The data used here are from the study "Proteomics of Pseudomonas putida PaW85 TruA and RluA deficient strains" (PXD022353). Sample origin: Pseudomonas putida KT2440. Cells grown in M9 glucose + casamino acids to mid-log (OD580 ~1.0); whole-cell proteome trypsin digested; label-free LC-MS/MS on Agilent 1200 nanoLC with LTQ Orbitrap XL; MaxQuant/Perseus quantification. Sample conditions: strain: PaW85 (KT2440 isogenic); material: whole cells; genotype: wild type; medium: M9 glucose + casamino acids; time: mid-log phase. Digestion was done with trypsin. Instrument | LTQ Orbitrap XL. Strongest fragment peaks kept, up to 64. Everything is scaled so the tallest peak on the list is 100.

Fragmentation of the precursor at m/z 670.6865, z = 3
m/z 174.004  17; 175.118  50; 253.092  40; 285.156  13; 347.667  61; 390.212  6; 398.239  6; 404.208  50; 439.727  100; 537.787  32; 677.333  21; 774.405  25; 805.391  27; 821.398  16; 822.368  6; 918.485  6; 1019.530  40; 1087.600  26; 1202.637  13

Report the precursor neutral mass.
Using (m/z − 1.00728) × 3, the mass is 2009.038 Da.

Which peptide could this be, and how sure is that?
RDVEHGLAITLQHYTTR, probability 99%

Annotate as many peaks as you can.
175.118 is y1 +R, 677.333 is y5, 805.391 is y6 +Q, 918.485 is y7 +L, 1019.530 is y8 +T, 347.667 is b6^2, 404.208 is b7^2 +L, 439.727 is b8^2 +A, 537.787 is b10-18^2